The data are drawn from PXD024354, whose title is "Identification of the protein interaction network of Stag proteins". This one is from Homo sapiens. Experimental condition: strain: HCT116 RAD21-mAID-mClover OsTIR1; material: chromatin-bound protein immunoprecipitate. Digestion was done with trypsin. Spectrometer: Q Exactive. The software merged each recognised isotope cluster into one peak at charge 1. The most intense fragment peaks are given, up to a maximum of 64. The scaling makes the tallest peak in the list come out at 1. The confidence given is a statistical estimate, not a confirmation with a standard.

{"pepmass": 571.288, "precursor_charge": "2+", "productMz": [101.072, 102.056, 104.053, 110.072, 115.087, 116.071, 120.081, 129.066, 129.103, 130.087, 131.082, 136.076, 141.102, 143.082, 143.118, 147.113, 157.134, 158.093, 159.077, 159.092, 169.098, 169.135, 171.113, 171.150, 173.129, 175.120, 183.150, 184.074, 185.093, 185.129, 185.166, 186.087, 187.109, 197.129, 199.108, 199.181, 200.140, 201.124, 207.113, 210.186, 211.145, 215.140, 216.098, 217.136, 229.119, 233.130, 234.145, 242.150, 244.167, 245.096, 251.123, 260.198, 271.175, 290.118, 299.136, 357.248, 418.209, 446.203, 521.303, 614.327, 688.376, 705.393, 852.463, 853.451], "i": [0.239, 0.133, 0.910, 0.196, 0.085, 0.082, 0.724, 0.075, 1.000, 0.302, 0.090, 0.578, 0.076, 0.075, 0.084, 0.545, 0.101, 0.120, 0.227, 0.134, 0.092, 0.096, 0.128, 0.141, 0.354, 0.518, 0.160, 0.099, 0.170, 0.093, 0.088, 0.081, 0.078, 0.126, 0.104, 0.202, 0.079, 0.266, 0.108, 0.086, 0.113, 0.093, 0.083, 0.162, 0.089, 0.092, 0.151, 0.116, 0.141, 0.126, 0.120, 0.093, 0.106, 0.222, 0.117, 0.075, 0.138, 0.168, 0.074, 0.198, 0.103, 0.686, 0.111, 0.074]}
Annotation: 104.053 -> Imm-M; 120.081 -> Imm-F; 129.103 -> y1-H2O; 130.087 -> y1-NH3; 131.082 -> a2; 147.113 -> y1; 159.077 -> b2; 260.198 -> y2; 290.118 -> b3; 299.136 -> internal-PSN; 446.203 -> internal-FPSN; 705.393 -> y6; 852.463 -> y7
Possible peptides: {"TGMFPSNFIK": "99%"}
Chemical formula: C53H80N12O14S | Matched intensity: 42% | Cleavages seen: 5 of 9